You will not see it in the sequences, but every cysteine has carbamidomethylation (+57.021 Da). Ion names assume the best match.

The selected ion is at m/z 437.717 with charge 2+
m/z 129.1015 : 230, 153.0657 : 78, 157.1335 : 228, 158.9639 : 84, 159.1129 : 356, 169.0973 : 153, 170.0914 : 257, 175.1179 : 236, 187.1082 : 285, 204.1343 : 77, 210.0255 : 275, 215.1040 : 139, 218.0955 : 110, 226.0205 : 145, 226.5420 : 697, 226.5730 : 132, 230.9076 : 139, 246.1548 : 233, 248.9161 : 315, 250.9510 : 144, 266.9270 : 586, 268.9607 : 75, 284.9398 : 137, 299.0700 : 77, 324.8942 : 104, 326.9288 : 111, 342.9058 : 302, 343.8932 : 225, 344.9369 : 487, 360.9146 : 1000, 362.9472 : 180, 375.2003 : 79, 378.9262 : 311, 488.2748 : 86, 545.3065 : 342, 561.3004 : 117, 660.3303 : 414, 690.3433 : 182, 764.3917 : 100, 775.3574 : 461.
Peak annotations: y1 175.1179; y2 246.1548; y3 375.2003; y4 488.2748; y5 545.3065; y6 660.3303; y7 775.3574; b2 215.1040; a2 187.1082
Potential peptides:
  VDDGLEAR, almost certain, 99%
Modifications: none
Calculated monoisotopic mass: 873.4192 Da
Backbone bonds with an ion: 7 of 7
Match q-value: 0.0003
Source protein: TATA-binding protein interacting (TIP20) domain-containing protein (FOMPIDRAFT_1061571, S8FI96)
Residues: 1076-1083
Measured neutral mass: 873.419 Da
Residues whose order the peaks leave open: none

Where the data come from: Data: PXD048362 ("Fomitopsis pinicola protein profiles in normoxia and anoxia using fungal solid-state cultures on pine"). The sample was obtained from Fomitopsis pinicola. For digestion, trypsin was used. Instrument used: Orbitrap Exploris 480.